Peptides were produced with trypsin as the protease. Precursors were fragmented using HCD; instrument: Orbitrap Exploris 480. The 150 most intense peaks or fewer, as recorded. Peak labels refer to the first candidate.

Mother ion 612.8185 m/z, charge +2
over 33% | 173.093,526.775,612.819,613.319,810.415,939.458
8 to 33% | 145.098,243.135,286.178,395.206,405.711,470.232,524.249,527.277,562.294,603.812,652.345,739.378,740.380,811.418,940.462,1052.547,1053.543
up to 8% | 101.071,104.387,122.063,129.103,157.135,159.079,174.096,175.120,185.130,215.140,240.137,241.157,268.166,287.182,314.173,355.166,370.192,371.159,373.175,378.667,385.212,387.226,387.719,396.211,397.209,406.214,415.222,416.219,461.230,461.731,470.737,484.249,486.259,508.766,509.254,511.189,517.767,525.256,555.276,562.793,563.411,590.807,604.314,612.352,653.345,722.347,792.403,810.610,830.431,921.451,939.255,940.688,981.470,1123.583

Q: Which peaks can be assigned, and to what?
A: 175.120 y1+, 395.206 y3+, 524.249 y4+, 652.345 y5+, 739.378 y6+, 370.192 y6++, 810.415 y7+, 405.711 y7++, 939.458 y8+, 470.232 y8++, 1052.547 y9+, 526.775 y9++, 1123.583 y10+, 562.294 y10++, 173.093 b2+, 286.178 b3+, 415.222 b4+, 486.259 b5+, 830.431 b8+, 722.347 y6-NH3+, 792.403 y7-H2O+, 921.451 y8-H2O+, 461.230 y8-H2O++, 517.767 y9-H2O++, 268.166 b3-H2O+, 397.209 b4-H2O+, 555.276 b6-H2O+, 145.098 a2+, 387.226 a4+, 603.812 p-H2O++, 612.819 p++, 157.135 internal-AL-CO, 159.079 internal-AS, 185.130 internal-AL, 215.140 internal-LE-CO, 243.135 internal-LE, 314.173 internal-ALE, 385.212 internal-ALEA, 416.219 internal-EASK, 174.096 b2+ isotope, 287.182 b3+ isotope, 396.211 y3+ isotope, 406.214 y7++ isotope, 461.731 y8-H2O++ isotope, 470.737 y8++ isotope, 525.256 y4+ isotope, 527.277 y9++ isotope, 562.793 y10++ isotope, 604.314 p-H2O++ isotope, 613.319 p++ isotope, 653.345 y5+ isotope, 740.380 y6+ isotope, 811.418 y7+ isotope, 940.462 y8+ isotope, 1053.543 y9+ isotope

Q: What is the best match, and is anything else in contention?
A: TALEASKEGYR
P(correct): 0.99

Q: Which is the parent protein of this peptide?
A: TolC family protein (C3Y92_18560, A0A4V0YRA6, Solidesulfovibrio carbinolicus), residues 468 to 478.